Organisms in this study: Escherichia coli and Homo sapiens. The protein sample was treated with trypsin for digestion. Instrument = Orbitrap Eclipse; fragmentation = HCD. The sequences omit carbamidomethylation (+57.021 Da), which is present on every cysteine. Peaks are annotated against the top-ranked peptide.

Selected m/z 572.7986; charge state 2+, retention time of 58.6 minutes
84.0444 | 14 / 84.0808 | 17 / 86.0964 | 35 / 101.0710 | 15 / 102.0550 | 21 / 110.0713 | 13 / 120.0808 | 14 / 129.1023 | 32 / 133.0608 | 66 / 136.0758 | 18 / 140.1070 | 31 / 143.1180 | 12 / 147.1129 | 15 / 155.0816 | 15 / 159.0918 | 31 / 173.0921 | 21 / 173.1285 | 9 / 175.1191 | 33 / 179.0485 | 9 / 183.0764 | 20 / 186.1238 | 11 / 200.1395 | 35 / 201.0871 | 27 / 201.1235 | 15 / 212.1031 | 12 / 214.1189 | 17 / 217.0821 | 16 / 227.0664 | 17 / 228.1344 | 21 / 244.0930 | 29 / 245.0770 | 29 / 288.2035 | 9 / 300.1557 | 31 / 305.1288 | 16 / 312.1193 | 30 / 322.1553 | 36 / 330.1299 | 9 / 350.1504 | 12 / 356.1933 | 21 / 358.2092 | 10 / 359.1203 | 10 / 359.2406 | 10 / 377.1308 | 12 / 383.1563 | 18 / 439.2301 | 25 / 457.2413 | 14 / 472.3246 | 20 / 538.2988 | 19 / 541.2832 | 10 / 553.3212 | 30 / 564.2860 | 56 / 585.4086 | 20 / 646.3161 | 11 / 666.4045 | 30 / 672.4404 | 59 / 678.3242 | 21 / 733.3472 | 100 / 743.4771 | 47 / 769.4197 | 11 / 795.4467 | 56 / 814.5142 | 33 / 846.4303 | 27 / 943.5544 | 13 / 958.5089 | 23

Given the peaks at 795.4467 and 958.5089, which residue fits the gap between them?
The residue mass of tyrosine (Y) is 163.0633, which matches the gap of 163.0622.

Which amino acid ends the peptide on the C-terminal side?
That is arginine (R).

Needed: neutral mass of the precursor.
It comes to 1143.583 Da, via (m/z − 1.00728) × 2.

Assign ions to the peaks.
y1 175.1191
y2 359.2406
y4 553.3212
y5 666.4045
y6 795.4467
y7 958.5089
b2 350.1504
a2 322.1553
precursor-NH3++ 564.2860
int. ELG 300.1557
imm. E-H2O 84.0444
imm. L/I 86.0964
imm. E 102.0550
imm. H 110.0713
imm. Y 136.0758
imm. W 159.0918

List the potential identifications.
* WYELGHK(prop)R: strong, 90%